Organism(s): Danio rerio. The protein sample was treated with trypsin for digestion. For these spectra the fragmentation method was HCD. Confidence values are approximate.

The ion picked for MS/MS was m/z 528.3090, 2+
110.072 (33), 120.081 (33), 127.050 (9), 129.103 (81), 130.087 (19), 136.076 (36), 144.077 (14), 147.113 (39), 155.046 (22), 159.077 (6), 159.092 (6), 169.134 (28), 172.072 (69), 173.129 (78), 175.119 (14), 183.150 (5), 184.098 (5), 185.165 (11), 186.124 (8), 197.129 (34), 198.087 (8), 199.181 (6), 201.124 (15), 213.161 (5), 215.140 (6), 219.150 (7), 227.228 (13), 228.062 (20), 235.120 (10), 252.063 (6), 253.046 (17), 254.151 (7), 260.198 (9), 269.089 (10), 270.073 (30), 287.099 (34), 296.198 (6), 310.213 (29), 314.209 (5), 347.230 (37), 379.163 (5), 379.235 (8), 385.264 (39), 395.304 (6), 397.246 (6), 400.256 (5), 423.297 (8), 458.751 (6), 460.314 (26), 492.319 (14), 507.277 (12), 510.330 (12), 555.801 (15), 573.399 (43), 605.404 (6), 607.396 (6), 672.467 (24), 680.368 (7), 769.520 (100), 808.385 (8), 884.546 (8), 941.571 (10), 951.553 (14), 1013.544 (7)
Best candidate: NGDPVLISLK
Certainty: 0.99
Mods: none; Molecular formula: C47H82N12O15; Calculated monoisotopic mass: 1054.6023 Da; Precursor mass error: +1.1 ppm
Ions assigned:
110.072 33 none
120.081 33 none
127.050 9 none
129.103 81 y1-H2O
130.087 19 y1-NH3
136.076 36 none
144.077 14 a2
147.113 39 y1
155.046 22 b2-NH3
159.077 6 none
159.092 6 none
169.134 28 int. PV-CO
172.072 69 b2
173.129 78 int. IS-CO
175.119 14 none
183.150 5 none
184.098 5 none
185.165 11 int. VL-CO
186.124 8 none
197.129 34 int. PV
198.087 8 none
199.181 6 none
201.124 15 int. IS
213.161 5 int. VL
215.140 6 none
219.150 7 none
227.228 13 none
228.062 20 none
235.120 10 none
252.063 6 none
253.046 17 none
254.151 7 none
260.198 9 y2
269.089 10 b3-H2O
270.073 30 b3-NH3
287.099 34 b3
296.198 6 int. LIS-H2O
310.213 29 int. PVL
314.209 5 int. LIS
347.230 37 y3
379.163 5 none
379.235 8 none
385.264 39 y7^2+
395.304 6 none
397.246 6 none
400.256 5 none
423.297 8 int. PVLI
458.751 6 none
460.314 26 y4
492.319 14 none
507.277 12 none
510.330 12 int. PVLIS
555.801 15 none
573.399 43 y5
605.404 6 none
607.396 6 none
672.467 24 y6
680.368 7 none
769.520 100 y7
808.385 8 none
884.546 8 y8
941.571 10 y9
951.553 14 none
1013.544 7 none